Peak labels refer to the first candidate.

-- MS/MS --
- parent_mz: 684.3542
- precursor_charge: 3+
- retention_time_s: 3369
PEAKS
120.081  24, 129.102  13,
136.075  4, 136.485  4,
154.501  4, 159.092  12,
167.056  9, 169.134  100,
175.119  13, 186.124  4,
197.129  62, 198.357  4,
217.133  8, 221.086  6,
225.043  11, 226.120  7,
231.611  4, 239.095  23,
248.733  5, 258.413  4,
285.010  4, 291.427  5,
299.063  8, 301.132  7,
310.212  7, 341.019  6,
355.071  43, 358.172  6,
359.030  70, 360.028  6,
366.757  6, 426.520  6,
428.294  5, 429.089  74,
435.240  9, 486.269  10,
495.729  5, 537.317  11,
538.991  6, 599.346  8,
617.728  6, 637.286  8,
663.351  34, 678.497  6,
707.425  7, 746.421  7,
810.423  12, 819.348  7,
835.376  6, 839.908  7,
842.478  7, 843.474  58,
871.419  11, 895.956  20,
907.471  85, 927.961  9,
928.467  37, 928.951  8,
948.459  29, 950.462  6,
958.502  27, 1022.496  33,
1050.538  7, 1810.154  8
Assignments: imm F at 120.081, imm W at 159.092, a2 at 169.134, y1 at 175.119, b2 at 197.129, b3 at 310.212, internal-NKD at 358.172, y3 at 435.240, y4-CH4SO at 486.269, y5 at 663.351, y6-CH4SO at 746.421, y6 at 810.423, y7-CH4SO at 843.474, y14++ at 871.419, y7 at 907.471, y15++ at 927.961, y8-CH4SO at 958.502, y8 at 1022.496
Proposed peptides: {"PVLGSFWNKDPFLDM(ox)IR": 0.99}
PTMs: oxidation on M15
Molecular formula: C96H143N23O25S
Calculated mass: 2050.0346 Da
Error: +3.0 ppm
Intensity explained: 48%
Protein's organism: Homo sapiens
Order not shown by the fragments: P1-V2, G4-K9, L13-D14, M15-I16

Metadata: organism=Homo sapiens. These are HCD spectra.